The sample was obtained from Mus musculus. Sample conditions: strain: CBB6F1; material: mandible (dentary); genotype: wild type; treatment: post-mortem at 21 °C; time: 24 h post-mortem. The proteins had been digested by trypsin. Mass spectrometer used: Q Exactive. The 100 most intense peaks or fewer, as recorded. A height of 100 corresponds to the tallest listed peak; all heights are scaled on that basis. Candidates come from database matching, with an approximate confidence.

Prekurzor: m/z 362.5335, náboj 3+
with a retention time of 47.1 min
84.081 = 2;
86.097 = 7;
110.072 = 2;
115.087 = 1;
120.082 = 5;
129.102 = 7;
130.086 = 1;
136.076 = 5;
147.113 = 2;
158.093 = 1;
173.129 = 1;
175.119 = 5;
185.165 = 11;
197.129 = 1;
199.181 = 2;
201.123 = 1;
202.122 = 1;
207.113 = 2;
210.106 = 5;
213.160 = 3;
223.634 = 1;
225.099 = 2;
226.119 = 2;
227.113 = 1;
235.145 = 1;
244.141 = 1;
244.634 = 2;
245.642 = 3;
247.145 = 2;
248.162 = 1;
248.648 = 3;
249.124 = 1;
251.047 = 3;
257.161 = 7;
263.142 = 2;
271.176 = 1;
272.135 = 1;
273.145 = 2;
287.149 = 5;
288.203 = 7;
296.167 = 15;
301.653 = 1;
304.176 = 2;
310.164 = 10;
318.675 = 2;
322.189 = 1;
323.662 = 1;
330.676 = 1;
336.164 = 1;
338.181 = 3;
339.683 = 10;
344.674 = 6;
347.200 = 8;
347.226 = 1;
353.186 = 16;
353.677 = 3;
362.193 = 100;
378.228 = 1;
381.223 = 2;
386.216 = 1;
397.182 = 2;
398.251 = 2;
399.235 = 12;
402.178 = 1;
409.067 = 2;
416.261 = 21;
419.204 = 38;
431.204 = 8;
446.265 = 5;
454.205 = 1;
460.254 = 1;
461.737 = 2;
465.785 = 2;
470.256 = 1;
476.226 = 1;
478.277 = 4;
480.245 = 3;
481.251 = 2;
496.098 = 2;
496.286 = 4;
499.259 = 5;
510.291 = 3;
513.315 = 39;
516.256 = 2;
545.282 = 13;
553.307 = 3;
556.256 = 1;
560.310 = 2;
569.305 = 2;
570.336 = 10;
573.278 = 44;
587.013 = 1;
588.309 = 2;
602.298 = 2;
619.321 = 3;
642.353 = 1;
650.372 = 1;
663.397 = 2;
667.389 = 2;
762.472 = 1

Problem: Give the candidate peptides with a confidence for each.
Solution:
#1 FRDPGPQLR | 99%

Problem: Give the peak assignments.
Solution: 86.097 immonium L/I, 120.082 immonium F, 158.093 y1-NH3, 175.119 y1, 210.106 b3++, 226.119 internal PQ, 244.141 internal RD-CO, 248.648 y4-NH3++, 257.161 y4++, 271.176 y2-NH3, 272.135 internal RD, 287.149 b2-NH3, 288.203 y2, 304.176 b2, 398.251 y3-H2O, 399.235 y3-NH3, 402.178 b3-NH3, 416.261 y3, 419.204 b3, 496.286 y4-NH3, 513.315 y4, 516.256 b4, 545.282 a5, 553.307 y5-NH3, 556.256 b5-NH3, 570.336 y5, 573.278 b5, 667.389 y6